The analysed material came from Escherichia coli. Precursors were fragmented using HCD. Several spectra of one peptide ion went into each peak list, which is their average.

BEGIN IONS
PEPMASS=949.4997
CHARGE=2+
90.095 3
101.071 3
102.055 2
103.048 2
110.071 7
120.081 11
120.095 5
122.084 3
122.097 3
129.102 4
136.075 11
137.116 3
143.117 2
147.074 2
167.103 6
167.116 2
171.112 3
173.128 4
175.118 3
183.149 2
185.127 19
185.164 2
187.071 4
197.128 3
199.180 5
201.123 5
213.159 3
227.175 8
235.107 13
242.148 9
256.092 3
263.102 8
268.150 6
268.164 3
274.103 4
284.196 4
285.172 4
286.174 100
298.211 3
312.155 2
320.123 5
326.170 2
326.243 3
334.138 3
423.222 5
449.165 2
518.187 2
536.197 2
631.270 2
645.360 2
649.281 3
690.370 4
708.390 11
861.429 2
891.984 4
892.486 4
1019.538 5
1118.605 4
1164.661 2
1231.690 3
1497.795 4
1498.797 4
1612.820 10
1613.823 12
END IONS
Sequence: DFGESLLVYR[+10.0083]PPIDTR[+10.0083] (99%)
Chemical formula: C73[13C]12H132N14[15N]8O26
Share of listed intensity explained: 74%
From protein: Respiratory nitrate reductase 1 alpha chain (narG, P09152)
Position in protein: 1054-1069
Order not fixed by the main ion series: L7-V8, Y9-R10, P11-I13
Identified fragments: y1 at 185.127 | y2 at 286.174 | y6 at 708.390 | y15²⁺ at 891.984 | b2 at 263.102 | b3 at 320.123 | b4 at 449.165 | b5 at 536.197 | b6 at 649.281 | b8 at 861.429 | b13 at 1497.795 | b14 at 1612.820 | y1-H2O at 167.116 | y2-H2O at 268.164 | b5-H2O at 518.187 | b6-H2O at 631.270 | a2 at 235.107 | int(SL-CO) at 173.128 | int(LV-CO) at 185.164 | int(GE) at 187.071 | int(LL-CO) at 199.180 | int(SL) at 201.123 | int(LV) at 213.159 | int(LL) at 227.175 | int(GES-H2O) at 256.092 | int(GES) at 274.103 | int(PID) at 326.170 | int(LLV) at 326.243 | int(FGE) at 334.138 | int(PPID) at 423.222 | immonium E at 102.055 | immonium F at 120.081 | immonium Y at 136.075 | y15²⁺ isotope at 892.486 | b13 isotope at 1498.797 | b14 isotope at 1613.823